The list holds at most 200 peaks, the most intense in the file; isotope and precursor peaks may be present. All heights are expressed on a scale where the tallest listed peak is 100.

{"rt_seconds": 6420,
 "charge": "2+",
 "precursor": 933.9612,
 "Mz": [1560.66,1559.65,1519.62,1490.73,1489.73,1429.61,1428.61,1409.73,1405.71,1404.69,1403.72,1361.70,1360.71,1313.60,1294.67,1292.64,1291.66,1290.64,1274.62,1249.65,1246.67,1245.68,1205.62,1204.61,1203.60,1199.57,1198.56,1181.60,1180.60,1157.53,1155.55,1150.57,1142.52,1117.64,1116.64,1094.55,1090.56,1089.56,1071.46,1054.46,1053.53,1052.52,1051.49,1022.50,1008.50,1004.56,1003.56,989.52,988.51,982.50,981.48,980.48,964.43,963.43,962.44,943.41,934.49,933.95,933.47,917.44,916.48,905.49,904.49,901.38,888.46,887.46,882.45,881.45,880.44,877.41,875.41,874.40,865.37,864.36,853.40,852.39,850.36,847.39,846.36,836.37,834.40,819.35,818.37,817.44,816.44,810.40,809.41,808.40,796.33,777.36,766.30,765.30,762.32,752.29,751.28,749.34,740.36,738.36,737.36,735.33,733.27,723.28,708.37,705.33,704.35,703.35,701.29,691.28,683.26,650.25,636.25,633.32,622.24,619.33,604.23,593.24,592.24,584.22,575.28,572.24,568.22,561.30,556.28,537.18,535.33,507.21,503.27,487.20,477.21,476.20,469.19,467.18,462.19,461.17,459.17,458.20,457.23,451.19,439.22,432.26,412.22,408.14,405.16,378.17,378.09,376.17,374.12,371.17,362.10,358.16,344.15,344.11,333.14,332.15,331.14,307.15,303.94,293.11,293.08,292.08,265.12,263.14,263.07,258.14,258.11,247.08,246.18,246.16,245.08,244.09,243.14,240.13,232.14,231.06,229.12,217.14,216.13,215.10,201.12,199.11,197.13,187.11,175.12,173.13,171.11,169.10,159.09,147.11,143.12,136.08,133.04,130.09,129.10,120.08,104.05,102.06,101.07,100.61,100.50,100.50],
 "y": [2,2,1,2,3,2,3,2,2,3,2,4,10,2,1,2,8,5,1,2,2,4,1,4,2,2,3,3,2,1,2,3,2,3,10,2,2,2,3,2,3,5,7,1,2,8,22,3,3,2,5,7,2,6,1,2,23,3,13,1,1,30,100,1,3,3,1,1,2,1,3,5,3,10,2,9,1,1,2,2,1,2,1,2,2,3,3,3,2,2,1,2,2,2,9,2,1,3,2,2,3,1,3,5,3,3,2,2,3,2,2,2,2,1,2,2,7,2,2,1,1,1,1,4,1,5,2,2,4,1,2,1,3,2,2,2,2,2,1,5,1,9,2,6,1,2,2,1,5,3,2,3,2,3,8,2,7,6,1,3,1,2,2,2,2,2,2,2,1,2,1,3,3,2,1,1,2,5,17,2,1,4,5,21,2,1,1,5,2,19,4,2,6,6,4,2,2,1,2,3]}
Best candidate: DVYEDELVPVFETVGR - 99%
Precursor mass error: +1.7 ppm
Bonds covered: 12 of 15
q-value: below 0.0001
Protein match: RNA-binding protein 47 (Rbm47, Q91WT8)
Position in protein: 81-96
Species: Mus musculus
Identified fragments: 102.06 (imm E) | 120.08 (imm F) | 136.08 (imm Y) | 175.12 (y1) | 187.11 (a2) | 197.13 (VP internal) | 215.10 (b2) | 232.14 (y2) | 240.13 (TVG-H2O internal) | 243.14 (EL internal) | 245.08 (ED internal) | 258.14 (TVG internal) | 263.14 (VY internal) | 265.12 (YE-CO internal) | 293.11 (YE internal) | 358.16 (DEL internal) | 374.12 (EDE internal) | 378.17 (b3) | 408.14 (YED internal) | 432.26 (y4) | 457.23 (DELV internal) | 487.20 (EDEL internal) | 507.21 (b4) | 537.18 (YEDE internal) | 561.30 (y5) | 604.23 (b5-H2O) | 622.24 (b5) | 708.37 (y6) | 733.27 (b6-H2O) | 751.28 (b6) | 752.29 (b6 13C) | 836.37 (a7) | 846.36 (b7-H2O) | 864.36 (b7) | 887.46 (y8-NH3) | 888.46 (y8-NH3 13C) | 904.49 (y8) | 905.49 (y8 13C) | 933.95 (prec²⁺) | 963.43 (b8) | 964.43 (b8 13C) | 1003.56 (y9) | 1004.56 (y9 13C) | 1116.64 (y10) | 1117.64 (y10 13C) | 1245.68 (y11) | 1360.71 (y12) | 1361.70 (y12 13C)
Another precursor seems to contribute: TVM[Oxidation]DDFAQFLDTC[Carbamidomethyl]C[Carbamidomethyl]K/2 at m/z 933.89, with 147.11 (y1) | 201.12 (b2) | 307.15 (y2) | 467.18 (y3) | 568.22 (y4) | 796.33 (y6) | 943.41 (y7) | 1071.46 (y8) | 1519.62 (y12)

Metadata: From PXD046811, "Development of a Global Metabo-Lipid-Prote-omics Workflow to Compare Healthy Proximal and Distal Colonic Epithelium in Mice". Sample source (organism): Mus musculus. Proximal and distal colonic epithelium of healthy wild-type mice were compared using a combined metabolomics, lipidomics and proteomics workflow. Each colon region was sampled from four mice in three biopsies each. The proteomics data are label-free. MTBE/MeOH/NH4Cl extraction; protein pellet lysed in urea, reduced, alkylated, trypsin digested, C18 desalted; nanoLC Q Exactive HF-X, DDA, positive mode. Experimental condition: genotype: wild type; health: healthy. Cleaved with trypsin. Fragmentation was carried out by HCD, with Q Exactive HF-X as the instrument.